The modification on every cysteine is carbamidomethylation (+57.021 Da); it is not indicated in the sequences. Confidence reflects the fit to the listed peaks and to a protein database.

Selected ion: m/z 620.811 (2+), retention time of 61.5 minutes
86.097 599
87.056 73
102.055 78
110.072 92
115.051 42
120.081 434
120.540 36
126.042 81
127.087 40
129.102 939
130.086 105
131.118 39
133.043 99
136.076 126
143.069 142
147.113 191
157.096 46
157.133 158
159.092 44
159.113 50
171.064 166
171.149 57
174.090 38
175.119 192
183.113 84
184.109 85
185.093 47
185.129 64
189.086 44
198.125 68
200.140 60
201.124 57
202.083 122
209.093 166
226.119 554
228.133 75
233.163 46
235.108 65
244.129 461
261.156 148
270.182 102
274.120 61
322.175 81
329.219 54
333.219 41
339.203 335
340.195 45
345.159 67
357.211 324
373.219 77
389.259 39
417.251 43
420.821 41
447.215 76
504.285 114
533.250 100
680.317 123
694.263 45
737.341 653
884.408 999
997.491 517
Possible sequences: {"DKLFGFCPTR": 0.99}
Modifications: only the fixed ones
Formula: C56H85N15O15S
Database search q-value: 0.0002
Species: Homo sapiens
Measured neutral mass: 1239.607 Da
Residues the ladder does not order: D1-K2, P8-T9
Annotation: y7 = 884.408, y6 = 737.341, imm(L/I) = 86.097, b2-H2O = 226.119, y8 = 997.491, b2 = 244.129, imm(F) = 120.081, b3-H2O = 339.203, b3 = 357.211, y1 = 175.119, y5 = 680.317, b4 = 504.285, y4 = 533.250, imm(C(cam)) = 133.043, y3 = 373.219, a3 = 329.219

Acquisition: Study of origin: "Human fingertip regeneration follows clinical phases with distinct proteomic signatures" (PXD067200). The analysed material came from Homo sapiens. Wound fluid proteins separated by gel; gel regions excised, reduced, alkylated, in-gel trypsin digested; retention time peptide standards spiked; nano-LC with trap column, 90 min gradient; Q Exactive HF data-dependent acquisition, label-free. Sample conditions: material: wound fluid; clinical group: fingertip amputation wound; treatment: silicone finger cap. The digestion used trypsin. Which instrument? Q Exactive HF.